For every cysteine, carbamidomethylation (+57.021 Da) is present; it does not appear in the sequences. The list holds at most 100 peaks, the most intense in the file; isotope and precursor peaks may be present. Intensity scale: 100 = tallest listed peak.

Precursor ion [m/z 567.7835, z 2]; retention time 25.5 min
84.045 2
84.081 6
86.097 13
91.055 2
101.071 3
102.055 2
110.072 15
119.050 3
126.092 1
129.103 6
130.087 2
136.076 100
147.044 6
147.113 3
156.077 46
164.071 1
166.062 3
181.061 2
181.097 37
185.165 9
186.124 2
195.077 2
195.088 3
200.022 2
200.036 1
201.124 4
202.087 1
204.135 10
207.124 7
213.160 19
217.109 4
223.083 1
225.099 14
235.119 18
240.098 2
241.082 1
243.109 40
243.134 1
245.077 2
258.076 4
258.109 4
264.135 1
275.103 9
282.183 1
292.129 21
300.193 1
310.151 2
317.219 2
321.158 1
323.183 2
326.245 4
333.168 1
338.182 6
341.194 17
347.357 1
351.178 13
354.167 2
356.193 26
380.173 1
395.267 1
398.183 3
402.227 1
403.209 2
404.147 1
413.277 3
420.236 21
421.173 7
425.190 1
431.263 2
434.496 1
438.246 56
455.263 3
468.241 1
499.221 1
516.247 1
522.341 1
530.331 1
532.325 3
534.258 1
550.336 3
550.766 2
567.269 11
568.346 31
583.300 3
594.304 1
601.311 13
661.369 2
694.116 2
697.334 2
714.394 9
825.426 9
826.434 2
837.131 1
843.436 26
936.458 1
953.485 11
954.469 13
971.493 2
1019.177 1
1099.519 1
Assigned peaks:
- 136.08: imm Y
- 438.25: y4
- 843.44: y7
- 292.13: b2
- 420.24: y4-H2O
- 235.12: PH internal
- 341.19: y3
- 110.07: imm H
- 954.47: y8-NH3
- 601.31: y5
- 86.10: imm L/I
- 953.49: y8-H2O
- 204.14: y2
- 275.10: b2-NH3
- 714.39: y6
- 825.43: y7-H2O
- 421.17: b3
- 207.12: PH-CO internal
- 84.08: imm K-NH3
- 129.10: y1-H2O
- 258.11: QE internal
- 398.18: YPH internal
- 195.09: HG internal
- 101.07: imm Q
- 147.11: y1
- 323.18: y3-H2O
- 84.05: imm E-H2O
- 130.09: y1-NH3
- 826.43: y7-H2O isotope
- 240.10: QE-H2O internal
- 102.06: imm E
- 971.49: y8
- 186.12: y2-H2O
- 243.13: EL internal
- 516.25: b4-H2O
- 404.15: b3-NH3
- 534.26: b4
- 264.14: a2
Top candidate: YQELYPHGK
P(correct): 0.99
Modifications: none
Precursor error: +1.7 ppm
Bonds covered: 8 of 8
Precursor neutral mass: 1133.552 Da

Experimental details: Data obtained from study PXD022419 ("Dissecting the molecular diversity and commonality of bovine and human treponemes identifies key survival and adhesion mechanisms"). Sample conditions: organism: Treponema phagedenis; material: cell pellet. Proteins were digested with trypsin. The data come from Q Exactive.